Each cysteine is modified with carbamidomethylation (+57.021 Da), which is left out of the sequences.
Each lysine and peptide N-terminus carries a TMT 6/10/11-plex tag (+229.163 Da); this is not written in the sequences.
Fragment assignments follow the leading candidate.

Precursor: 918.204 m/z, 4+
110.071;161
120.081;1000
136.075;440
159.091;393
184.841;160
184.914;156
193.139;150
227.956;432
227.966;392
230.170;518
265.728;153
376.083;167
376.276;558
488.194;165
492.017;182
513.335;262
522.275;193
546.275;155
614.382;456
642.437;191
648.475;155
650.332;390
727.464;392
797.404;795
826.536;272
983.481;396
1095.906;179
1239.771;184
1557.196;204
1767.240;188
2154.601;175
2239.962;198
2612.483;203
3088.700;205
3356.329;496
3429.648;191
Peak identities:
120.08 immonium F
797.40 b4
376.28 y1
230.17 intact tag
614.38 y3
136.08 immonium Y
983.48 b5
159.09 immonium W
727.46 y4
650.33 b3
826.54 y5
513.34 y2
522.28 b2
1239.77 y9
110.07 immonium H
Candidate: YEQFWFDDDLGSNNSGYYTLQAVLTHK
ID confidence: good, 90%
Competing matches: none found
Modifications: only the fixed ones | Molecular formula: C163[13C]8H243N37[15N]2O51 | Share of listed intensity explained: 59% | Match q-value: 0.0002 | From protein: Ubiquitin carboxyl-terminal hydrolase (Usp14, Q9VKZ8) | Protein positions: 388-414 | Organism: Drosophila melanogaster | Neutral mass: 3668.787 Da | Stretches of unproven order: Y1-E2, F6-Y18, T19-A22

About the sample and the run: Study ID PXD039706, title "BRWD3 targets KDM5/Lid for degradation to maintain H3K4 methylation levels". Sample origin: Drosophila melanogaster. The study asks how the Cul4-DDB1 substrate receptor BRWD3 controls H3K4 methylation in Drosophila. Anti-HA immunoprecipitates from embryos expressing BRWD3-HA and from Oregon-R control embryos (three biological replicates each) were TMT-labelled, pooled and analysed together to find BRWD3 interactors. Sample conditions: material: embryos; time: 18-24 h after egg laying; extract: anti-HA immunoprecipitation; mixed conditions: BRWD3-HA IP and Oregon-R control IP, 3 replicates each. Cleavage enzyme: trypsin. Acquisition: HCD on Orbitrap Fusion.